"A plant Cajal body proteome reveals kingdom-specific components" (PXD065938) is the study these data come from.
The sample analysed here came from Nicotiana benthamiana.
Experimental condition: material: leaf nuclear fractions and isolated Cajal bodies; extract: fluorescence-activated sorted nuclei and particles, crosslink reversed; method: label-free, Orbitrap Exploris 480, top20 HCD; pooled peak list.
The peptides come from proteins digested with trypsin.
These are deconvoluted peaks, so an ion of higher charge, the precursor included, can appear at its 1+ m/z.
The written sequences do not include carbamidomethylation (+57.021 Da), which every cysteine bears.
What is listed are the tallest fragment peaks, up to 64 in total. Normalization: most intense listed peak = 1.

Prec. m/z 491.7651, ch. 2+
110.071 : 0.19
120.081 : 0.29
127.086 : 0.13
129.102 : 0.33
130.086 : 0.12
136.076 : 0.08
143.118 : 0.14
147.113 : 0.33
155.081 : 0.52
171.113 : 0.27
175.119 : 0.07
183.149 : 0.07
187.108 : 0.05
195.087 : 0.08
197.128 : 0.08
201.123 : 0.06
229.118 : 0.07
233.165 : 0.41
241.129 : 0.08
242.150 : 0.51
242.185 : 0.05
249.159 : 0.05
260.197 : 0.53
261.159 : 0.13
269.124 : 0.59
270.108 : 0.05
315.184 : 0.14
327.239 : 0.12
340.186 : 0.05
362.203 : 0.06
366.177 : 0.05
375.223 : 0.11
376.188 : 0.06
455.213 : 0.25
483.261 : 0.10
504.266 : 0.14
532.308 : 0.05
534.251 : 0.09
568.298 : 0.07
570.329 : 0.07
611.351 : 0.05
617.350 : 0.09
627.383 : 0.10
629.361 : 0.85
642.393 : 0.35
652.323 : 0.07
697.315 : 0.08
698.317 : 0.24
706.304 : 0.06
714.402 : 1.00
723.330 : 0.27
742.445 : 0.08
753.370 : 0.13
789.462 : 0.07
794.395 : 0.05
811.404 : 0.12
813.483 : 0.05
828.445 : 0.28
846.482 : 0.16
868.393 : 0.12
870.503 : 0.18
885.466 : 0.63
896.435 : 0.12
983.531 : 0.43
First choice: PGNPIEDLK, 99%
Modifications: none
Molecular formula: C43H71N11O15
Precursor mass error: +2.6 ppm
Matched intensity: 47%
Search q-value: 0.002
Observed mass: 981.516 Da
Specificity: one end was not made by the enzyme
Stretches of unproven order: none
Annotated peaks: {"127.086": "a2+", "129.102": "y1-H2O+", "130.086": "y1-NH3+", "147.113": "y1+", "155.081": "b2+", "201.123": "internal DL-CO", "229.118": "internal DL", "241.129": "a3+", "242.185": "y2-H2O+", "260.197": "y2+", "269.124": "b3+", "340.186": "internal PIE", "366.177": "b4+", "375.223": "y3+", "455.213": "internal PIED", "504.266": "y4+", "568.298": "internal PIEDL", "617.350": "y5+", "706.304": "b7-NH3+", "714.402": "y6+", "723.330": "b7+", "828.445": "y7+", "885.466": "y8+"}